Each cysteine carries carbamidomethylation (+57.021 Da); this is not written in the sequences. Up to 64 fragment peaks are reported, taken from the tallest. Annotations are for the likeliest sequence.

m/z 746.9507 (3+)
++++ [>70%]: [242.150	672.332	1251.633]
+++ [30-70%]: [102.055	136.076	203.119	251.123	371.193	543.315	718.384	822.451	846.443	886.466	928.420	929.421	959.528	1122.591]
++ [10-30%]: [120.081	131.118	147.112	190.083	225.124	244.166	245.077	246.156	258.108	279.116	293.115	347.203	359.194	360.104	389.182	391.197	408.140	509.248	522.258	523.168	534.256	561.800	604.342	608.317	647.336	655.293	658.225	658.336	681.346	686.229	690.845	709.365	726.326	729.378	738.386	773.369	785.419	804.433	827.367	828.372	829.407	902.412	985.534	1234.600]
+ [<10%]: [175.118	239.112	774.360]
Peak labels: 102.055 [imm E] | 136.076 [imm Y] | 147.112 [y1] | 408.140 [b3] | 523.168 [b4] | 543.315 [y5] | 658.336 [y6] | 686.229 [b5] | 773.369 [y7] | 902.412 [y8]
Ranking: {"YDEDYYEDDEEDDPDALK": 0.90}
Modifications: none; Elemental formula: C95H127N19O44; Intensity explained: 16%; Bonds covered: 8 of 17; From protein: Importin 9 (IPO9, F1NRZ6); Protein positions: 978-995; Precursor neutral mass: 2237.830 Da; Stretches of unproven order: Y1-E3, Y6-E10, P14-L17

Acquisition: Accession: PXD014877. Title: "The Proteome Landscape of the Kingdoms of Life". Experimental condition: organism: Gallus gallus; fraction: high-pH fraction 7. The sample was digested using trypsin. Spectra were acquired by HCD fragmentation; the instrument was Q Exactive.